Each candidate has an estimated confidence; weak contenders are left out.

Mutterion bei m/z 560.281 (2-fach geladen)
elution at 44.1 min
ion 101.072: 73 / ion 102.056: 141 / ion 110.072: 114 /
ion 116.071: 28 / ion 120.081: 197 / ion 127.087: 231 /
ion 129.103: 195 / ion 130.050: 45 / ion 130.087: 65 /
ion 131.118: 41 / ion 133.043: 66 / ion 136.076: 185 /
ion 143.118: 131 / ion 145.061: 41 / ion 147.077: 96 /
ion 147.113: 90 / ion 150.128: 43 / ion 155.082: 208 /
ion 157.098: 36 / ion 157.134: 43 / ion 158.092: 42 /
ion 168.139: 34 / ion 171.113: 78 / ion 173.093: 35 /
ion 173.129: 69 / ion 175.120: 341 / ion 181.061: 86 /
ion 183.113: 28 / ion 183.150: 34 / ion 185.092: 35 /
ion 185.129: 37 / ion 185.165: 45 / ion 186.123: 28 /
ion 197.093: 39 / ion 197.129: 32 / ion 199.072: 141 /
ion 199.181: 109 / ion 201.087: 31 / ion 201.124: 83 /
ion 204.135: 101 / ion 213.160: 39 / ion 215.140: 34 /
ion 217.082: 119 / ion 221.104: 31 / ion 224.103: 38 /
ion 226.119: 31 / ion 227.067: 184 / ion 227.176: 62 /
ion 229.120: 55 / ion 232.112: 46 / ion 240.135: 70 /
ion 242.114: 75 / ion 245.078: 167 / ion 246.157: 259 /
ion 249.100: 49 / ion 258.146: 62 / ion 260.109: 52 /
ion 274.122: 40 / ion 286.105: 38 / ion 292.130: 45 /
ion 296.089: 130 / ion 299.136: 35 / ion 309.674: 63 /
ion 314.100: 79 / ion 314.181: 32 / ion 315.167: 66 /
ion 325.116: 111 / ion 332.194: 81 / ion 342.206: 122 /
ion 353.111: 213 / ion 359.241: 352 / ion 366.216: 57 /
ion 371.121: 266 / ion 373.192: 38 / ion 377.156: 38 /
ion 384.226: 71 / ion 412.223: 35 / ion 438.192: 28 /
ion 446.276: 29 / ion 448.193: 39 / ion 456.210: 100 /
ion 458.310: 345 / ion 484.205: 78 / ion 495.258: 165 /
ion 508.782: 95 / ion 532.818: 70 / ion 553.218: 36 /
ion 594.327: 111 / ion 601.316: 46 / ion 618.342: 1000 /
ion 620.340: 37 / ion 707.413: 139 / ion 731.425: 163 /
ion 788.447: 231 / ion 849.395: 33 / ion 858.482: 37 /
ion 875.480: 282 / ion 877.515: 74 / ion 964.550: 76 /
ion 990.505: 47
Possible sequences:
  EDSGLC(+57.02)VLAR - high, 99%
Chemical formula: C45H78N14O17S
Calculated mass: 1118.5390 Da
Protein: EF-hand domain-containing protein D2 (EFHD2, Q96C19)
Position in protein: 167-176
Measured neutral mass: 1118.547 Da
Specificity: one end was not made by the enzyme
Residues the ladder does not order: none
Fragment ions: 102.056 = a1; 133.043 = immonium C(cam); 143.118 = internal-GL-28; 145.061 = internal-SG; 157.134 = internal-LA-28; 158.092 = y1-17; 171.113 = internal-GL; 175.120 = y1; 185.129 = internal-LA; 185.165 = internal-VL-28; 213.160 = internal-VL; 217.082 = a2; 227.067 = b2-18; 232.112 = internal-C(+57.02)V-28; 240.135 = internal-SGL-18; 245.078 = b2; 246.157 = y2; 258.146 = internal-SGL; 260.109 = internal-C(+57.02)V; 274.122 = internal-LC(+57.02); 309.674 = y5^2+; 314.100 = b3-18; 359.241 = y3; 366.216 = y6^2+; 371.121 = b4-18; 373.192 = internal-LC(+57.02)V; 458.310 = y4; 484.205 = b5-18; 601.316 = y5-17; 618.342 = y5; 731.425 = y6; 788.447 = y7; 875.480 = y8; 990.505 = y9

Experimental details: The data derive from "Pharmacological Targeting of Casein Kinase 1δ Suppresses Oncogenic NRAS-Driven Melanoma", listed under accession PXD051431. The specimen is from Homo sapiens. The sample: strain: SK-MEL-103; material: cells; treatment: bait: FLAG-S-NRAS Q61R; extract: tandem affinity purification (anti-FLAG then S-protein). Protease for the digest: trypsin. Spectra were acquired by HCD fragmentation; the instrument was Q Exactive.